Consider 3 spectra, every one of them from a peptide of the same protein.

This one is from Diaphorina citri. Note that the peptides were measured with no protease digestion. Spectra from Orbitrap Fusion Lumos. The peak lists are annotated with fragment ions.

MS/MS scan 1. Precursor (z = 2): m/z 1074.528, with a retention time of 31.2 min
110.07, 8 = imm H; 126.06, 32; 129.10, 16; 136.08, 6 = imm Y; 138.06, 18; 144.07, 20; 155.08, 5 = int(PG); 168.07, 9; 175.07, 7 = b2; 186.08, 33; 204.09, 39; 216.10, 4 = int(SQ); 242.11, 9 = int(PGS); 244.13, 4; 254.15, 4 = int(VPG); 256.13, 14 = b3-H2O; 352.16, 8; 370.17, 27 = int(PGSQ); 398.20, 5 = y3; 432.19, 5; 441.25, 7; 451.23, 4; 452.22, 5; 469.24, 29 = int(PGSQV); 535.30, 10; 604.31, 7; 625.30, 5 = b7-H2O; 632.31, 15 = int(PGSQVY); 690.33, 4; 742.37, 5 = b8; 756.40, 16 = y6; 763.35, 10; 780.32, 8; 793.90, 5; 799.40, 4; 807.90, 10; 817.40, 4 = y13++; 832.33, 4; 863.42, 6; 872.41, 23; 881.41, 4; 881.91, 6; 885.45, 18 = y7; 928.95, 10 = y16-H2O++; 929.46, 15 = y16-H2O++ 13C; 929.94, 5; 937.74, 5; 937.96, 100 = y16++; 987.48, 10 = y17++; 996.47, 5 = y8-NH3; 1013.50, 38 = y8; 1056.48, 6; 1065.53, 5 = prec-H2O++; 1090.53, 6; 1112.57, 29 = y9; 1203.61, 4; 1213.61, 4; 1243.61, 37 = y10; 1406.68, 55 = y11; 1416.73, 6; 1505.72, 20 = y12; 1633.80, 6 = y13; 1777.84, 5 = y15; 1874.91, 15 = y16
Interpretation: SSVPGSQVYMVQETRTHEI
Estimated confidence: very strong, 99%

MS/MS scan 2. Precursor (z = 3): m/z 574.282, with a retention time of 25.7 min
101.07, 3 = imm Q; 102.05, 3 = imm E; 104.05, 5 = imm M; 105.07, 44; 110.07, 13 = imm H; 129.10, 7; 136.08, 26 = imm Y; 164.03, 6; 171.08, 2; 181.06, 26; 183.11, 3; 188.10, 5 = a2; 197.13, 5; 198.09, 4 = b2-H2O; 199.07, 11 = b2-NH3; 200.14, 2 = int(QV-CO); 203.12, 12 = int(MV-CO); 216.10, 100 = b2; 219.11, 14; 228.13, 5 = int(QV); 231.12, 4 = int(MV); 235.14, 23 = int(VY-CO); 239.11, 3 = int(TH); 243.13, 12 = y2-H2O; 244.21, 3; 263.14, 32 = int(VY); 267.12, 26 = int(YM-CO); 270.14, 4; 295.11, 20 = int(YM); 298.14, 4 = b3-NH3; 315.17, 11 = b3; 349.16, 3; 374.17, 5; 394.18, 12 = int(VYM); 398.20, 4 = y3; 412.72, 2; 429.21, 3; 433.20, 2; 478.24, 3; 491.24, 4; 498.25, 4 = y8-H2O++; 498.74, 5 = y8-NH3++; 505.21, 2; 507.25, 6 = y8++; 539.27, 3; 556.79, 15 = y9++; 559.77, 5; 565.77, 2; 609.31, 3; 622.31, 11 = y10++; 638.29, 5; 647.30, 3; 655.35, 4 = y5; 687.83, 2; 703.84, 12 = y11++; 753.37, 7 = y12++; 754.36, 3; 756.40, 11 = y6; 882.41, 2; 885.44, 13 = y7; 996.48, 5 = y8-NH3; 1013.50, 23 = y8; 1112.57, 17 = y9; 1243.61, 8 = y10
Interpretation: SQVYMVQETRTHEI
Estimated confidence: very strong, 99%

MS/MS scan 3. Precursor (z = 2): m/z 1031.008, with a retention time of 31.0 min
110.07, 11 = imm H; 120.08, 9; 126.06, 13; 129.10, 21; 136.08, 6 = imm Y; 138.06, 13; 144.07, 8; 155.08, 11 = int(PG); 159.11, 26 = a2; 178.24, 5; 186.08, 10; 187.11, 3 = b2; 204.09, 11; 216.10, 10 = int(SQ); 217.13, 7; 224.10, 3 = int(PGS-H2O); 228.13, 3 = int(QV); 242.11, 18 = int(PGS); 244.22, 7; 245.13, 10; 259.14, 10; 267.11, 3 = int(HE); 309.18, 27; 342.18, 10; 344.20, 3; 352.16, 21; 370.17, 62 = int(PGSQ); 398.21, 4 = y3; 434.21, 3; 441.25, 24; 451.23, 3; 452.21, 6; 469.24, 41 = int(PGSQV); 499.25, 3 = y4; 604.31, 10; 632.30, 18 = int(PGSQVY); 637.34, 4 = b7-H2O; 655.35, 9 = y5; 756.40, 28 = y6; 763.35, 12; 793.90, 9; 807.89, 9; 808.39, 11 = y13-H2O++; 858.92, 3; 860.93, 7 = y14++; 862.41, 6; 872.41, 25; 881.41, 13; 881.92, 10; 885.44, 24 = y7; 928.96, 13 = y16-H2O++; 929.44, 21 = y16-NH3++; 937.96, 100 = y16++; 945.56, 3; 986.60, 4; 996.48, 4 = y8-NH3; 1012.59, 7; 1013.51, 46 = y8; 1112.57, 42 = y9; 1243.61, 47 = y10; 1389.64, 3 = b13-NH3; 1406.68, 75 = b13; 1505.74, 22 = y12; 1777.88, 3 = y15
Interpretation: SVPGSQVYMVQETRTHEI
Estimated confidence: strong, 90%
Other possibilities: SVPGQSVYMVQETRTHEI (very weak, 5%)
The order of two neighbouring residues is in doubt.

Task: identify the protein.
Paramyosin, long form (LOC103508718, A0A3Q0IRX6).

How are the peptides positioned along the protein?
SSVPGSQVYMVQETRTHEI (1331-1349), SVPGSQVYMVQETRTHEI (1332-1349), SQVYMVQETRTHEI (1336-1349).

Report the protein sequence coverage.
19 out of 1349 residues (1%).